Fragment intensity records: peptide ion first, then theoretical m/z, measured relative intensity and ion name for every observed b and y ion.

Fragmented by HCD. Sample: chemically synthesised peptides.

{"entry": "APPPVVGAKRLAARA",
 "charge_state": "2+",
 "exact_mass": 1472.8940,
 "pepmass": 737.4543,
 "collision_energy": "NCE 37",
 "m_z": [169.097, 266.150, 393.259, 428.777, 501.314, 561.340, 604.883, 653.409, 657.415, 692.930, 701.936, 913.569, 1086.678, 1111.706, 1208.759, 1305.811],
 "y": [398, 75, 41, 19, 35, 23, 64, 443, 36, 64, 999, 38, 18, 25, 166, 332],
 "assignment": ["b2", "b3", "y7²⁺", "y8²⁺", "y5", "b6", "y12²⁺", "y13²⁺", "y6", "b14²⁺", "y14²⁺", "y9", "b11", "y11", "y12", "y13"]}

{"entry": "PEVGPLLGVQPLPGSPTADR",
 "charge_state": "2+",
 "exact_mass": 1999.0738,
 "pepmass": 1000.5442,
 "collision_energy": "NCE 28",
 "m_z": [175.119, 227.103, 290.146, 326.171, 361.183, 383.193, 462.231, 480.245, 559.283, 569.796, 593.329, 646.315, 703.337, 706.413, 763.435, 800.390, 809.452, 837.962, 862.503, 887.497, 913.474, 952.018, 990.562, 1010.527, 1087.615, 1138.585, 1200.699, 1237.654, 1294.675, 1297.751, 1354.773, 1407.759, 1441.805, 1520.843, 1617.896, 1674.917, 1773.986, 1825.969],
 "y": [164, 322, 34, 238, 26, 160, 18, 32, 231, 8, 256, 45, 49, 468, 121, 878, 137, 129, 238, 92, 49, 11, 290, 999, 14, 372, 163, 126, 765, 8, 9, 151, 26, 22, 77, 71, 14, 8],
 "assignment": ["y1", "b2", "y2", "b3", "y3", "b4", "y4", "b5", "y5", "y11²⁺", "b6", "y6", "y7", "b7", "b8", "y8", "y16²⁺", "y17²⁺", "b9", "y18²⁺", "y9", "y19²⁺", "b10", "y10", "b11", "y11", "b12", "y12", "y13", "b13", "b14", "y14", "b15", "y15", "y16", "y17", "y18", "b19"]}

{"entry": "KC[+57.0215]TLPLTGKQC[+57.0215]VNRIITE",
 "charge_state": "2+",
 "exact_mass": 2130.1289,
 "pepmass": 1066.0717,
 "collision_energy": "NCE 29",
 "m_z": [289.133, 390.181, 475.276, 503.265, 600.317, 631.377, 709.875, 713.401, 745.420, 814.449, 814.943, 828.937, 844.489, 871.471, 871.485, 885.479, 922.009, 942.021, 992.545, 999.566, 1002.024, 1004.519, 1132.578, 1260.673, 1317.694, 1418.742, 1628.879],
 "y": [290, 141, 345, 859, 69, 81, 85, 228, 205, 234, 736, 255, 82, 435, 435, 394, 248, 999, 341, 140, 827, 226, 345, 113, 316, 208, 331],
 "assignment": ["b2", "b3", "y4", "b4", "b5", "y5", "y12²⁺", "b6", "y6", "b7", "y14²⁺", "b14²⁺", "y7", "b8", "y15²⁺", "b15²⁺", "y16²⁺", "b16²⁺", "b17²⁺", "b9", "y17²⁺", "y8", "y9", "y10", "y11", "y12", "y14"]}

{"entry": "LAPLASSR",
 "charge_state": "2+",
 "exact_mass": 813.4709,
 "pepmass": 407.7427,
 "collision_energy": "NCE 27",
 "m_z": [175.119, 185.128, 262.151, 267.156, 282.181, 315.682, 349.183, 351.201, 395.265, 420.220, 533.304, 630.357, 701.394],
 "y": [14, 69, 4, 10, 25, 999, 51, 19, 3, 380, 201, 304, 15],
 "assignment": ["y1", "b2", "y2", "y5²⁺", "b3", "y6²⁺", "y3", "y7²⁺", "b4", "y4", "y5", "y6", "y7"]}